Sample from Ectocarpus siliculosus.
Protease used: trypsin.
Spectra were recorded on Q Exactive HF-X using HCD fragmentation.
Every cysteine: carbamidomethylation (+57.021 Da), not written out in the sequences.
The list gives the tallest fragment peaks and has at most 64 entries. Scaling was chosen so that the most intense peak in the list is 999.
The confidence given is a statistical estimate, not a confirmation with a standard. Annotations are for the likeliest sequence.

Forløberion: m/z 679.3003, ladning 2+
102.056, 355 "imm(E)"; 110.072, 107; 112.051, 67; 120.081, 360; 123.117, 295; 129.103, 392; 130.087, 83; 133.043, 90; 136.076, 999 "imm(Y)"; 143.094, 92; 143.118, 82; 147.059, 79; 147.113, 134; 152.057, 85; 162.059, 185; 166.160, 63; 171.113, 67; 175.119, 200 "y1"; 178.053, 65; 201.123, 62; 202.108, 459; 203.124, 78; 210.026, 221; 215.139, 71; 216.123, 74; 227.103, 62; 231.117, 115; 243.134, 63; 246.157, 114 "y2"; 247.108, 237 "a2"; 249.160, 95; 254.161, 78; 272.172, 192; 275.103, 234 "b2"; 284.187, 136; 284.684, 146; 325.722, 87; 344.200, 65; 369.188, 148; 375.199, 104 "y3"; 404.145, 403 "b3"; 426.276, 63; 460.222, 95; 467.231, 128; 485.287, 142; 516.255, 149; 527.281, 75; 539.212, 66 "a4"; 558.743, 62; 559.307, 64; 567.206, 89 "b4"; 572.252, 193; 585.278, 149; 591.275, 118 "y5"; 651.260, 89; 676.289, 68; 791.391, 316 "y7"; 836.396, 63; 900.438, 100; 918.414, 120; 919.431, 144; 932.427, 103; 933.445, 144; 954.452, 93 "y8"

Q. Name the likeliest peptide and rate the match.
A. (-17.03)-QYEYISTDEAR
Probability: 99%
Next best: none

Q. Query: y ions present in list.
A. y1, y2, y3, y5, y7 and y8.